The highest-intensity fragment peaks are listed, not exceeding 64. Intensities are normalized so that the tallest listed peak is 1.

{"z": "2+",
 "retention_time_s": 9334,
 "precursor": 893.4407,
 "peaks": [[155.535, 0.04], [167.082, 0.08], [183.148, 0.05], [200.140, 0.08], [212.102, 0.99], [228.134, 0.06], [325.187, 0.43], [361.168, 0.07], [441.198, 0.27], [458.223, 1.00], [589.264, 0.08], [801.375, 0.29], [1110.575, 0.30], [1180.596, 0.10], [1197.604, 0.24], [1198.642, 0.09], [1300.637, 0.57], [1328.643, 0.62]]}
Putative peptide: GLDRETEPVLSMPNLD, probable
Mods: none | Elemental formula: C75H124N20O28S | Error: +3.0 ppm | Share of listed intensity explained: 85% | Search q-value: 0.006
Assigned peaks: y3 = 361.168 | y4 = 458.223 | y5 = 589.264 | b7 = 801.375 | b10 = 1110.575 | b11 = 1197.604 | b12 = 1328.643 | y4-NH3 = 441.198 | b11-NH3 = 1180.596 | NL-CO internal = 200.140 | PN internal = 212.102 | NL internal = 228.134 | PNL internal = 325.187

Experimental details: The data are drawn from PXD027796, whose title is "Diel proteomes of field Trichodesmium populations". Sample conditions: organism: Trichodesmium; material: colonies of mixed morphology; setting: open ocean surface, subtropical Atlantic; extract: SDS protein extract, tryptic digest. The proteins had been digested by trypsin. Measured on Q Exactive HF.